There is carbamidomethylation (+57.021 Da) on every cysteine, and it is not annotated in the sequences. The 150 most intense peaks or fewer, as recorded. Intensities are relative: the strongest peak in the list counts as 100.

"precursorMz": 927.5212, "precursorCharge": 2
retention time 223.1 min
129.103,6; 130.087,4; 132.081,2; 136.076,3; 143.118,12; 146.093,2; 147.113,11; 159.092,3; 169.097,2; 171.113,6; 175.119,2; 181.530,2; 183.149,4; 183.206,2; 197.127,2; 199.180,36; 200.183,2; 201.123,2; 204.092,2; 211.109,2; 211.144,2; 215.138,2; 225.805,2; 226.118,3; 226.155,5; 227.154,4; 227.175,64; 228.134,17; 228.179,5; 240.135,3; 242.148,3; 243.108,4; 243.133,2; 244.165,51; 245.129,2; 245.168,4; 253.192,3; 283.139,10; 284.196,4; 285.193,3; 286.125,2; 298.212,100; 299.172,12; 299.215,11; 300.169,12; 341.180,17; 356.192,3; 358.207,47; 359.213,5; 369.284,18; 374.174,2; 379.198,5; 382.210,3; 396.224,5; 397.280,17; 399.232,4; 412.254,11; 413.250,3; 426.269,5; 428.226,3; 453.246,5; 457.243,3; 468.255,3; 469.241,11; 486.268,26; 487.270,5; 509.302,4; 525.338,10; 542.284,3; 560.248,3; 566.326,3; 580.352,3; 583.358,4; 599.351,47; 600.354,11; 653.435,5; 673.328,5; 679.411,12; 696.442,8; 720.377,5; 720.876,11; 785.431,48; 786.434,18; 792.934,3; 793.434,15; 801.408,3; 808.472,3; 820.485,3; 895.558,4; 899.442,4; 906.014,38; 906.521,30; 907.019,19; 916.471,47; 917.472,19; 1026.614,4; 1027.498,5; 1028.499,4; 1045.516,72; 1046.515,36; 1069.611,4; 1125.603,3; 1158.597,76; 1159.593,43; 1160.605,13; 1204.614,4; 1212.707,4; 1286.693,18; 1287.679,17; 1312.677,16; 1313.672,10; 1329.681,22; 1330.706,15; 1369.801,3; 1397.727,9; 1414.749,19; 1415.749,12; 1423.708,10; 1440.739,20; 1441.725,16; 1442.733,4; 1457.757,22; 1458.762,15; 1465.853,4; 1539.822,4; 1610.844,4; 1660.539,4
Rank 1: LLAVQK(carb)LEMWLQNPK
How sure: secure
Alternatives: none close
Modifications: carbamylation on K6
Chemical formula: C85H140N22O22S
Theoretical neutral mass: 1853.0233 Da
Backbone bonds with an ion: 13 of 14
Protein match: Integrator complex subunit 1 (INTS1, Q8N201)
Position in protein: 365-379
Protein's organism: Homo sapiens
Neutral mass: 1853.028 Da
Order not shown by the fragments: none
Peak labels: 129.103 is y1-18 | 130.087 is y1-17 | 143.118 is AV-28 internal | 147.113 is y1 | 159.092 is imm. W | 171.113 is AV internal | 199.180 is a2 | 200.183 is a2 13C | 215.138 is LE-28 internal | 226.155 is y2-18 | 227.175 is b2 | 228.134 is VQ internal | 228.179 is b2 13C | 242.148 is LQ internal | 243.108 is QN internal | 243.133 is LE internal | 244.165 is y2 | 245.168 is y2 13C | 284.196 is LAV internal | 285.193 is K(carb)L internal | 298.212 is b3 | 299.172 is AVQ internal | 299.215 is b3 13C | 300.169 is QK(carb) internal | 341.180 is y3-17 | 356.192 is LQN internal | 358.207 is y3 | 359.213 is y3 13C | 369.284 is a4 | 374.174 is LEM internal | 397.280 is b4 | 399.232 is VQK(carb) internal | 412.254 is LAVQ internal | 413.250 is QK(carb)L internal | 428.226 is WLQ internal | 453.246 is LQNP internal | 468.255 is y4-18 | 469.241 is y4-17 | 486.268 is y4 | 487.270 is y4 13C | 525.338 is b5 | 599.351 is y5 | 600.354 is y5 13C | 679.411 is b6-17 | 696.442 is b6 | 720.377 is y11-18(2+) | 720.876 is y11-17(2+) | 785.431 is y6 | 786.434 is y6 13C | 899.442 is y7-17 | 916.471 is y7 | 917.472 is y7 13C | 1027.498 is y8-18 | 1028.499 is y8-18 13C | 1045.516 is y8 | 1046.515 is y8 13C | 1069.611 is b9 | 1158.597 is y9 | 1159.593 is y9 13C | 1160.605 is y9 13C2 | 1312.677 is y10-17 | 1313.672 is y10-17 13C | 1329.681 is y10 | 1440.739 is y11-17 | 1457.757 is y11 | 1458.762 is y11 13C

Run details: The sample analysed here came from Homo sapiens. Recorded for this sample: strain: LoVo. The proteins underwent trypsin digestion. Tandem mass spectra were obtained by HCD.